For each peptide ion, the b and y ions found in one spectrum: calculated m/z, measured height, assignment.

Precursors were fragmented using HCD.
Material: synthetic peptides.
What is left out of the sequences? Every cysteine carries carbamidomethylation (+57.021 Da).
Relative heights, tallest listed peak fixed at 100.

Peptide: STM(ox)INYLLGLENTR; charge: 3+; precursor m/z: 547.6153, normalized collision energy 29
175.119   11% = y1;
189.087   14% = b2;
336.122   8% = b3;
390.210   19% = y3;
401.725   5% = y7++;
449.206   8% = b4;
519.252   41% = y4;
563.249   16% = b5;
632.336   16% = y5;
689.358   100% = y6;
726.313   62% = b6;
802.442   58% = y7;
839.397   26% = b7;
1009.502   7% = b9

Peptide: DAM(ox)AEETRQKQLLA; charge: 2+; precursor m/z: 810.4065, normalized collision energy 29
187.071   20% = b2;
203.139   13% = y2;
316.223   6% = y3;
334.107   86% = b3;
405.144   29% = b4;
444.282   13% = y4;
534.186   22% = b5;
543.817   3% = y9++;
572.377   10% = y5;
588.769   10% = b10++;
608.338   5% = y10++;
652.799   96% = b11++;
663.229   9% = b6;
709.341   100% = b12++;
717.375   18% = y12++;
752.893   24% = y13++;
764.277   5% = b7;
765.883   66% = b13++;
856.536   10% = y7;
920.378   18% = b8;
957.584   21% = y8;
1048.436   22% = b9;
1086.627   21% = y9;
1176.531   36% = b10;
1215.669   18% = y10;
1286.706   24% = y11;
1304.590   9% = b11

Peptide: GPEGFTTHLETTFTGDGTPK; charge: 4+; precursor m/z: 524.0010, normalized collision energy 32
147.113   33% = y1;
155.081   100% = b2;
244.166   37% = y2;
284.124   63% = b3;
341.146   15% = b4;
402.235   7% = y4;
414.188   7% = b8++;
462.227   15% = y9++;
470.730   11% = b9++;
517.262   15% = y5;
535.251   56% = b10++;
574.283   26% = y6;
577.272   37% = y11++;
585.775   44% = b11++;
589.262   7% = b6;
636.299   33% = b12++;
675.331   19% = y7;
827.368   7% = b8;
940.452   15% = b9;
1069.495   30% = b10;
1153.537   11% = y11;
1170.543   11% = b11;
1271.590   15% = b12

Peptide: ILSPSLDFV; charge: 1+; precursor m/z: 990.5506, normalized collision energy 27
227.175   2% = b2;
265.155   2% = y2;
314.207   4% = b3;
411.260   3% = b4;
493.266   2% = y4;
498.292   10% = b5;
580.298   1% = y5;
611.376   12% = b6;
677.350   100% = y6;
726.403   18% = b7;
764.383   47% = y7;
873.472   16% = b8;
877.467   2% = y8

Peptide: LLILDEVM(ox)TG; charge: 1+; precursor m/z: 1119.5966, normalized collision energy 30
227.175   100% = b2;
324.122   31% = y3;
340.259   75% = b3;
423.191   11% = y4;
453.344   9% = b4;
568.370   21% = b5;
667.260   4% = y6;
697.413   26% = b6;
796.482   12% = b7

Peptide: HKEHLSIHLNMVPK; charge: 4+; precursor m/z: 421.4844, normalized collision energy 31
147.113   26% = y1;
244.166   61% = y2;
266.161   4% = b2;
266.635   19% = b4++;
323.177   11% = b5++;
328.179   8% = b8+++;
343.234   6% = y3;
351.204   2% = y6++;
365.873   5% = b9+++;
366.693   7% = b6++;
395.204   5% = b3;
403.888   100% = b10+++;
419.734   7% = y7++;
423.235   10% = b7++;
447.568   8% = b11+++;
474.274   8% = y4;
476.276   2% = y8++;
491.764   41% = b8++;
519.792   8% = y9++;
532.263   5% = b4;
548.307   10% = b9++;
576.334   4% = y10++;
588.317   10% = y5;
605.328   41% = b10++;
645.347   2% = b5;
670.848   16% = b11++;
701.401   3% = y6;
720.382   3% = b12++;
732.379   3% = b6;
838.460   1% = y7;
845.463   6% = b7

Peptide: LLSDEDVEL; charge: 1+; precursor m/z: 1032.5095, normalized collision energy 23
227.175   3% = b2;
429.234   5% = b4;
558.277   14% = b5;
673.304   49% = b6;
772.372   100% = b7;
806.341   11% = y7;
901.415   80% = b8;
919.425   3% = y8

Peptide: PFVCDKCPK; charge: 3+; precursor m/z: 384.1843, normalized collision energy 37
147.113   100% = y1;
244.166   98% = y2;
245.128   76% = b2;
344.197   17% = b3;
404.196   43% = y3;
453.712   10% = y7++;
532.291   32% = y4;
647.318   25% = y5;
807.349   46% = y6

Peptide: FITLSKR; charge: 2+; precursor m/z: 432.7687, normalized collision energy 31
175.119   15% = y1;
261.160   11% = b2;
302.692   9% = y5++;
303.214   2% = y2;
359.235   6% = y6++;
362.207   4% = b3;
390.246   16% = y3;
503.330   15% = y4;
604.378   100% = y5;
717.462   9% = y6

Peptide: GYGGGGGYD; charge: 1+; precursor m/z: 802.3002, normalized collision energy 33
221.092   61% = b2;
278.114   40% = b3;
297.108   100% = y2;
335.135   47% = b4;
354.130   20% = y3;
392.156   46% = b5;
411.151   15% = y4;
449.178   81% = b6;
468.173   22% = y5;
525.194   19% = y6;
582.215   35% = y7

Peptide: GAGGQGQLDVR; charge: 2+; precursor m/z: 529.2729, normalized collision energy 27
129.066   12% = b2;
175.119   12% = y1;
186.087   12% = b3;
243.109   22% = b4;
274.187   49% = y2;
371.167   10% = b5;
389.214   23% = y3;
408.222   9% = y7++;
436.733   7% = y8++;
465.244   25% = y9++;
500.762   7% = y10++;
502.298   29% = y4;
556.247   2% = b7;
630.357   16% = y5;
669.331   3% = b8;
687.378   100% = y6;
784.358   8% = b9;
815.437   14% = y7;
872.458   9% = y8;
883.427   1% = b10;
929.480   19% = y9

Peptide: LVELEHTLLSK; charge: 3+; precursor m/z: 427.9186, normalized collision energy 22
147.113   3% = y1;
213.160   19% = b2;
234.145   4% = y2;
342.202   2% = b3;
347.229   2% = y3;
349.713   2% = y6++;
414.235   3% = y7++;
460.313   2% = y4;
470.777   11% = y8++;
535.298   100% = y9++;
561.361   3% = y5;
568.322   2% = b10++;
584.832   48% = y10++;
698.420   4% = y6;
827.462   4% = y7;
940.546   2% = y8

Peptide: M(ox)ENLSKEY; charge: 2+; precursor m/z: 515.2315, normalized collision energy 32
182.081   100% = y1;
277.085   53% = b2;
311.124   7% = y2;
391.128   47% = b3;
424.695   6% = b7++;
439.219   39% = y3;
504.212   24% = b4;
526.251   69% = y4;
591.244   10% = b5;
639.335   25% = y5;
719.339   5% = b6;
753.378   44% = y6;
848.382   20% = b7;
882.420   15% = y7

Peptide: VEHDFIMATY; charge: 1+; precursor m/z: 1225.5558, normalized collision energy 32
283.129   1% = y2;
366.177   22% = b3;
481.204   69% = b4;
628.273   100% = b5;
741.357   72% = b6;
872.397   27% = b7;
943.434   15% = b8;
997.445   4% = y8;
1044.482   4% = b9